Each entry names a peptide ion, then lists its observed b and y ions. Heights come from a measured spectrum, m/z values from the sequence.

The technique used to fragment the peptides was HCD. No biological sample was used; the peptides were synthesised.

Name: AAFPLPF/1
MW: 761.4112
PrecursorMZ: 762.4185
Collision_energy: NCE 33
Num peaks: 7
263.139 999 y2+
290.150 120 b3+
376.223 30 y3+
387.203 180 b4+
473.276 50 y4+
500.287 40 b5+
620.344 20 y5+

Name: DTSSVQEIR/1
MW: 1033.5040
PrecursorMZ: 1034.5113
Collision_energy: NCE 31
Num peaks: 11
175.119 390 y1+
288.203 420 y2+
391.146 70 b4+
490.214 70 b5+
545.304 40 y4+
618.273 50 b6+
644.373 40 y5+
731.405 50 y6+
747.316 110 b7+
860.400 40 b8+
919.484 999 y8+

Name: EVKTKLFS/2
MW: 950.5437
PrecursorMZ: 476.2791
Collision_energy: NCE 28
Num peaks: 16
106.050 193 y1+
229.118 177 b2+
253.118 806 y2+
357.213 32 b3+
362.224 435 y6++
366.202 48 y3+
411.758 435 y7++
423.758 290 b7++
458.261 532 b4+
494.297 177 y4+
586.356 97 b5+
595.345 612 y5+
699.440 145 b6+
723.440 999 y6+
822.508 32 y7+
846.508 32 b7+

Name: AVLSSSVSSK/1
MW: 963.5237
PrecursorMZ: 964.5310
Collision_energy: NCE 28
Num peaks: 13
171.113 260 b2+
284.197 300 b3+
321.177 779 y3+
371.229 400 b4+
420.245 689 y4+
458.261 170 b5+
507.277 699 y5+
545.293 440 b6+
594.309 589 y6+
644.361 320 b7+
681.341 999 y7+
731.393 220 b8+
794.425 839 y8+

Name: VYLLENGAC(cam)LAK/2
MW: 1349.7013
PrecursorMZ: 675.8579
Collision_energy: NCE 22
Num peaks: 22
147.113 260 y1+
218.150 260 y2+
263.139 999 b2+
331.234 80 y3+
376.223 849 b3+
488.250 100 y9++
489.307 230 b4+
491.265 150 y4+
544.792 559 y10++
562.302 70 y5+
619.323 360 y6+
626.324 170 y11++
732.393 70 b6+
733.366 579 y7+
789.414 40 b7+
860.451 50 b8+
862.409 899 y8+
975.493 939 y9+
1020.482 80 b9+
1088.577 799 y10+
1133.566 80 b10+
1204.603 100 b11+

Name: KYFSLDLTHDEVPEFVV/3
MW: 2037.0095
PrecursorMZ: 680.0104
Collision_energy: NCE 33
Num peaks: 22
118.086 350 y1+
217.155 350 y2+
292.166 60 b2+
364.223 10 y3+
439.234 50 b3+
526.266 20 b4+
553.287 20 b9++
590.318 20 y5+
610.801 150 b10++
639.350 50 b5+
675.322 719 b11++
724.856 999 b12++
754.377 50 b6+
773.383 120 b13++
837.904 689 b14++
867.461 30 b7+
911.438 190 b15++
968.509 30 b8+
1105.568 20 b9+
1220.595 20 b10+
1349.637 40 b11+
1448.706 110 b12+

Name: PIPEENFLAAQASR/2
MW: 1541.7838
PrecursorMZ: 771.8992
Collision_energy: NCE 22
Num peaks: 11
211.144 70 b2+
461.247 10 y4+
532.284 20 y5+
603.321 30 y6+
666.831 999 y12++
716.405 30 y7+
723.373 20 y13++
863.473 10 y8+
977.516 20 y9+
1106.559 20 y10+
1332.654 170 y12+

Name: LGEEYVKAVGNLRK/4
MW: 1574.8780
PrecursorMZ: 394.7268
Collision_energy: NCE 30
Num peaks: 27
147.113 113 y1+
171.113 155 b2+
208.653 10 y3++
265.674 51 y4++
294.185 175 y5++
295.859 10 y8+++
300.155 31 b3+
303.214 93 y2+
343.719 113 y6++
379.238 247 y7++
383.236 113 y10+++
416.298 155 y3+
426.251 51 y11+++
429.198 31 b4+
443.285 927 y8++
469.265 10 y12+++
477.265 10 b13+++
488.272 134 y13+++
492.819 515 y9++
530.341 175 y4+
574.351 639 y10++
587.362 999 y5+
638.872 927 y11++
686.431 422 y6+
757.468 721 y7+
885.563 247 y8+
984.631 41 y9+

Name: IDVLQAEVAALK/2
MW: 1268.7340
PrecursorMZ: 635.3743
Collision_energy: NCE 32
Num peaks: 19
147.113 100 y1+
229.118 919 b2+
260.197 130 y2+
328.187 999 b3+
331.234 170 y3+
402.271 260 y4+
415.243 40 y8++
441.271 80 b4+
471.785 50 y9++
501.340 190 y5+
569.329 30 b5+
630.382 230 y6+
640.366 30 b6+
701.419 769 y7+
769.409 10 b7+
829.478 729 y8+
942.562 549 y9+
1041.630 170 y10+
1156.657 180 y11+

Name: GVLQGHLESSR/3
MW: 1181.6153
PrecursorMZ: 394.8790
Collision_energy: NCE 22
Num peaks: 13
157.097 110 b2+
270.181 20 b3+
349.183 20 y3+
364.688 40 y6++
393.199 180 y7++
457.228 210 y8++
478.226 40 y4+
504.759 20 b10++
513.770 999 y9++
591.310 50 y5+
592.320 10 b6+
728.369 10 y6+
785.390 80 y7+

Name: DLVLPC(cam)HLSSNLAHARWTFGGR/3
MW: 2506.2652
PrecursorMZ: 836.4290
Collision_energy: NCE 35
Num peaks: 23
175.119 250 y1+
229.118 929 b2+
289.162 20 y3+
328.187 529 b3+
436.230 30 y4+
441.271 20 b4+
537.278 10 y5+
636.341 30 y11++
693.363 30 y12++
723.357 50 y6+
736.879 60 y13++
780.395 380 y14++
814.914 20 b15++
835.413 10 b7+
836.937 999 y15++
905.466 290 y16++
948.497 20 b8+
985.482 140 y17++
986.005 140 b17++
1034.008 929 y18++
1035.529 180 b9+
1090.550 130 y19++
1140.084 40 y20++